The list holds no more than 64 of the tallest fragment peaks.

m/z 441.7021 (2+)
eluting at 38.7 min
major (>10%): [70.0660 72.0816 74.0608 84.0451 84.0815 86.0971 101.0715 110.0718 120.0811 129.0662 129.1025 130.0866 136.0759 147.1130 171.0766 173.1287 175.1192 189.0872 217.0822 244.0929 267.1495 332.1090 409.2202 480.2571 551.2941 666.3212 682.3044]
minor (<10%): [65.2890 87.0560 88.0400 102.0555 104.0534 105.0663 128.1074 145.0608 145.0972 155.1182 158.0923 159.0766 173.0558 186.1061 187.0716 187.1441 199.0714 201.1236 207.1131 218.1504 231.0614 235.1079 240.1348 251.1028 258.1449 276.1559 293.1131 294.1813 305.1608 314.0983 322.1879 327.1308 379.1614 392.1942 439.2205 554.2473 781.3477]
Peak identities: 175.1192 y1 | 322.1879 y2 | 409.2202 y3 | 480.2571 y4 | 551.2941 y5 | 666.3212 y6 | 781.3477 y7 | 217.0822 b2 | 332.1090 b3 | 158.0923 y1-NH3 | 305.1608 y2-NH3 | 392.1942 y3-NH3 | 199.0714 b2-H2O | 314.0983 b3-H2O | 74.0608 a1 | 189.0872 a2 | 88.0400 D immonium | 120.0811 F immonium
Suggested sequence: TDDAASFR, probability 0.99
Mods: none
Intensity explained: 35%
Bonds covered: 7 of 7
Neutral mass: 881.390 Da
Residues whose order the peaks leave open: none

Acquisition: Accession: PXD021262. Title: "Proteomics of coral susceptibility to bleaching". Sample details: organism: Montipora capitata; material: coral tissue and skeletal matrix. Proteolytic enzyme: trypsin. Fragmentation by HCD; spectra measured on Q Exactive.